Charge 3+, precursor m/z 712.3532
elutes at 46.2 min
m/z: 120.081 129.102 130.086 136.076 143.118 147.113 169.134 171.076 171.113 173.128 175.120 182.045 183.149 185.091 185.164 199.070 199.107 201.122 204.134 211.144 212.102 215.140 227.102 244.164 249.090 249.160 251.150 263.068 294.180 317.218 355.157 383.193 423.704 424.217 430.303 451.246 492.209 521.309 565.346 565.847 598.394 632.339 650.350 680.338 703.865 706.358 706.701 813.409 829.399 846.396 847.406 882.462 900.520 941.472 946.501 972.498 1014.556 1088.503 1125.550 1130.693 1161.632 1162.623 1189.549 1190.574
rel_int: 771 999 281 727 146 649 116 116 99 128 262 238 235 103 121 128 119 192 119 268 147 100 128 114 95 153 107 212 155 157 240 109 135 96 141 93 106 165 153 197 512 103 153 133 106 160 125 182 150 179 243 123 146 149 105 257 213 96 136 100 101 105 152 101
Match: KFADIGNTVTM(ox)QYEGGIFK
Confidence in the match: very high, 99%
Lower-ranked matches: -
PTMs: oxidation on M11; Formula: C96H147N23O30S; Mass error: -1.3 ppm; Explained intensity: 42%; Backbone bonds with an ion: 11 of 18; Order not fixed by the main ion series: K1-G6, N7-T8
Matched peaks: 120.081 F immonium; 129.102 y_1-18; 130.086 y_1-17; 136.076 Y immonium; 147.113 y_1; 204.134 y_3^2+; 294.180 y_2; 424.217 b_8^2+; 521.309 y_5; 632.339 b_6; 650.350 y_6; 706.358 p-18^3+; 813.409 y_7; 941.472 y_8; 946.501 b_9; 1088.503 y_9; 1125.550 y_10-64; 1189.549 y_10

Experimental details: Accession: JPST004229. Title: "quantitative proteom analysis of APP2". In terms of species, the sample is from Arabidopsis thaliana. The study examines how Rubisco large subunit (RbcL) in Arabidopsis is processed at its N-terminus by chloroplast aminopeptidases (MetAP1C, AMPP2) and the acetyltransferase GNAT7. It asks how disrupting this pathway affects Rubisco assembly, stimulation and stability. This dataset is a quantitative proteome analysis related to AMPP2. The proteins had been digested by trypsin. For these measurements the instrument was Orbitrap Exploris 480 and fragmentation was done by HCD.